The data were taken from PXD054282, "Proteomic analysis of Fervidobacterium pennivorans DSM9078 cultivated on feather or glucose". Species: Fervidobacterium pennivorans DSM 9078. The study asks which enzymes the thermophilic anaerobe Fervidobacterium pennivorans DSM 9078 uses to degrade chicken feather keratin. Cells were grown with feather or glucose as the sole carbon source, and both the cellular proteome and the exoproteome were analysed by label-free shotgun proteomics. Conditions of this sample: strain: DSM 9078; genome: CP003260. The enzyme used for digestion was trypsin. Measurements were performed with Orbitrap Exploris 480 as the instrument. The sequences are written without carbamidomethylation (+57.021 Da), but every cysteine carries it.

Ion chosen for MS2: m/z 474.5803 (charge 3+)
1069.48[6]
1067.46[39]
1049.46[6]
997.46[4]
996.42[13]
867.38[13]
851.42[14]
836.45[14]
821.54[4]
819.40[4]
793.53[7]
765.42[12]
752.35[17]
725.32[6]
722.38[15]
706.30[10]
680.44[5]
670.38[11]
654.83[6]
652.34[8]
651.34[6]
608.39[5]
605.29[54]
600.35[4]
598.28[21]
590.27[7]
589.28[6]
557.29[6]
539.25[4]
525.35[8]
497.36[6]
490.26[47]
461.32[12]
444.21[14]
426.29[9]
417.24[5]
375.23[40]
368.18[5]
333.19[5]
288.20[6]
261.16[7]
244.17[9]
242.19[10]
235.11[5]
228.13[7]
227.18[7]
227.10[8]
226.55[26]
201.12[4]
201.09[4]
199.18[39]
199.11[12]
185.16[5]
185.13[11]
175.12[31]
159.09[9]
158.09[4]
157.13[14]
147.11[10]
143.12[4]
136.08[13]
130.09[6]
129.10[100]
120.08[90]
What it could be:
1. IIKAEDFDDSLR [very high, 99%]
Intensity explained: 52%
Cleavages seen: 11 of 11
Precursor neutral mass: 1420.719 Da
Order not shown by the fragments: none
Peaks accounted for: immonium F = 120.08; y1-NH3 = 158.09; y1 = 175.12; a2 = 199.18; internal-AE = 201.09; internal-SL = 201.12; b2 = 227.18; internal-IK = 242.19; y2 = 288.20; y3 = 375.23; internal-KAED = 444.21; y4 = 490.26; y10-H2O++ = 589.28; y10++ = 598.28; y5 = 605.29; y11++ = 654.83; b6 = 670.38; y6 = 752.35; y7 = 867.38; y8 = 996.42; y9-H2O = 1049.46; y9 = 1067.46